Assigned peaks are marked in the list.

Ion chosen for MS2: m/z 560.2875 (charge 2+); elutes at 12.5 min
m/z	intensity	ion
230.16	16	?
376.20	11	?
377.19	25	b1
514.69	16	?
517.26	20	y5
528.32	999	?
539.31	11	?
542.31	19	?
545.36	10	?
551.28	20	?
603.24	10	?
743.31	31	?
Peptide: [+229.1629]-M[+15.9949]PEASSPR (0.90)
PTMs: a TMT 6/10/11-plex tag on the N-terminus and oxidation on M1 | Chemical formula: C43[13C]4H79N12[15N]O16S | Calculated monoisotopic mass: 1118.5593 Da | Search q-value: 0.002 | From protein: Monoglyceride lipase (Mgll, O35678) | Protein's organism: Mus musculus | Residues the ladder does not order: P2-E3, A4-R8

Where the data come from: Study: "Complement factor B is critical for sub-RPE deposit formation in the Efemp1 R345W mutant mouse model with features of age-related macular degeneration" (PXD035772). Species: Mus musculus. The protease used was trypsin. MS/MS on Orbitrap Fusion Lumos, fragmentation by CID. The fragment scans are low resolution (about ±0.5 m/z).